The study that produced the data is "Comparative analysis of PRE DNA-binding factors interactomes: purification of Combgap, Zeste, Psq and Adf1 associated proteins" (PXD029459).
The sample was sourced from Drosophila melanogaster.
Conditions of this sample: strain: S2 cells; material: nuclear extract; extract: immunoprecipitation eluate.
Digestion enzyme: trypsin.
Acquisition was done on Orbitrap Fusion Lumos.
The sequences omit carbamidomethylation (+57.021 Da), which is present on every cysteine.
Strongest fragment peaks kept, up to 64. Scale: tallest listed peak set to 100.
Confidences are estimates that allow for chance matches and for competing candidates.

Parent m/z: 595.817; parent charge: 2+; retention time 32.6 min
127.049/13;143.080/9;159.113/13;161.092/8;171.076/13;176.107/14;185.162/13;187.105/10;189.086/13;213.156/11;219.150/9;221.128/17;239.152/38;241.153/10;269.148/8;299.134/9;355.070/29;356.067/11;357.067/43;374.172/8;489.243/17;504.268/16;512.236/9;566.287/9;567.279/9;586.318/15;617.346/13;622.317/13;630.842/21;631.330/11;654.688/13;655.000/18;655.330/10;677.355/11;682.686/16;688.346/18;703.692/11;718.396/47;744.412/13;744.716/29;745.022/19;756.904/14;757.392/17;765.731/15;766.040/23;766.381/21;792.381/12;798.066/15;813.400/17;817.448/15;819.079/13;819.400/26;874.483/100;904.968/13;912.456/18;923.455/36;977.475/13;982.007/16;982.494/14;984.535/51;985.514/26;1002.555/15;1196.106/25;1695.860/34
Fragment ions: 161.09 a2, 171.08 b2-H2O, 189.09 b2, 299.13 b3-H2O, 374.17 b4, 504.27 y4, 617.35 y5, 718.40 y6, 874.48 y8, 984.54 y9-H2O, 985.51 y9-NH3, 1002.56 y9
Candidates:
#1 STQGVTLDEIK | confident, 99%
Modifications: none
Elemental formula: C50H87N13O20
Theoretical neutral mass: 1189.6190 Da
Matched intensity: 27%
Bonds covered: 6 of 10
Precursor neutral mass: 1189.619 Da
Stretches of unproven order: S1-T2, D8-K11